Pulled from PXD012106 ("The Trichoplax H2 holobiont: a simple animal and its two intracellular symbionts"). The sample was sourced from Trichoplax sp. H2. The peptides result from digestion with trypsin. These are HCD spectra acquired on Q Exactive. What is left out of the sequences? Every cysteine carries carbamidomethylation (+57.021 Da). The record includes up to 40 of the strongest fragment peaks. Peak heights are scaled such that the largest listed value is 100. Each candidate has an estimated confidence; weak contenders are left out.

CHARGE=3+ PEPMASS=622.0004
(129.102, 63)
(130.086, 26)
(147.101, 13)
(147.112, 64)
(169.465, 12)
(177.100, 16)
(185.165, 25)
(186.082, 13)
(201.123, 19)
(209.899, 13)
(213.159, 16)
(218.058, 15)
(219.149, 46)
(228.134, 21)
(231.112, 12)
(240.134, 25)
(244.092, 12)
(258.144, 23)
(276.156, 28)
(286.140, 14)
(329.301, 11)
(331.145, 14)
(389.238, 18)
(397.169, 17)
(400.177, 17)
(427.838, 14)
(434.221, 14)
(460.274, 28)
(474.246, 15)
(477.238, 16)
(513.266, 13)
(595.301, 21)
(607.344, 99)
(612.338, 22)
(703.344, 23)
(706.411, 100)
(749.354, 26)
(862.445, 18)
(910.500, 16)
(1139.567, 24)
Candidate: LNEGVVIGDGGFVFALEK (very strong, 99%)
Formula: C86H134N20O26
Precursor error: +0.8 ppm
Matched intensity: 65%
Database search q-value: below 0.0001
Protein: Hcy-binding domain-containing protein (TRIADDRAFT_63716, B3RR62)
Protein positions: 59-76
Measured neutral mass: 1862.979 Da
Order not fixed by the main ion series: L1-N2, E3-V5, G8-G10, G11-F12
Fragment ions: 147.112 y1; 276.156 y2; 389.238 y3; 460.274 y4; 607.344 y5; 706.411 y6; 910.500 y8; 1139.567 y11; 228.134 b2; 513.266 b5; 612.338 b6; 129.102 y1-H2O; 130.086 y1-NH3; 258.144 y2-H2O; 397.169 b4-NH3; 595.301 b6-NH3; 185.165 int VI-CO; 213.159 int VI; 244.092 int NE; 286.140 int EGV